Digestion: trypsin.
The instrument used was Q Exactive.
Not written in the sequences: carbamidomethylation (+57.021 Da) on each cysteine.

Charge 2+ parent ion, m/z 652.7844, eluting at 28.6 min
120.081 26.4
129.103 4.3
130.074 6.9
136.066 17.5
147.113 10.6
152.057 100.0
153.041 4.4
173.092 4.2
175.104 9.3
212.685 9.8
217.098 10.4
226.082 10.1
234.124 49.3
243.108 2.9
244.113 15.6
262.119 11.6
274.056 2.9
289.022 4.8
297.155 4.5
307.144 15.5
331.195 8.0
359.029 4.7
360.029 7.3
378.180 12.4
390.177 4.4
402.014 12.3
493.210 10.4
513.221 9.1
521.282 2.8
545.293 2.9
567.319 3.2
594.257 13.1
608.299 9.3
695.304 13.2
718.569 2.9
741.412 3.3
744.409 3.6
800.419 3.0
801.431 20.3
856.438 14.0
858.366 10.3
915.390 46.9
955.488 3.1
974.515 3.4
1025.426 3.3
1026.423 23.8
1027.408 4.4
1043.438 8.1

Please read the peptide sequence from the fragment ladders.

Precursor (2+) at m/z 652.7844: neutral mass 1303.554 Da.

y fragments, read from the C-terminus, starting with one water and one proton (19.018):
y1 147.113: +128.095 = K
y2 307.144: +160.031 = C(+57.02)
y3 378.180: +71.036 = A
y4 493.210: +115.030 = D
y5 594.257: +101.047 = T
y6 695.304: +101.047 = T
y7 858.366: +163.062 = Y
y8 915.390: +57.024 = G
y9 1043.438: +128.048 = Q
Interval from the last y ion to the full peptide (MH+): 261.12 = a gap (could be F + N, in either order)

b ladder, starting at 1.007 for a proton, read from the N-terminus:
b2 262.119: +261.112 = a gap (could be F + N, in either order)
b3 390.177: +128.058 = Q

Sequence with mass gaps: (261.112 Da)QGYTTDACK.

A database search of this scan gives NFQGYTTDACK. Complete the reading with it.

The gap of 261.112 is NF, calculated 261.111.
Total: 1303.550 Da calculated, 1303.554 Da from the precursor.

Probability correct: 0.99
Peak assignments:
y1	147.113
y2	307.144
y3	378.180
y4	493.210
y5	594.257
y6	695.304
y7	858.366
y8	915.390
y9	1043.438
b2	262.119
b3	390.177
y1-H2O	129.103
y9-NH3	1026.423
y9-H2O++	513.221
a2	234.124
imm F	120.081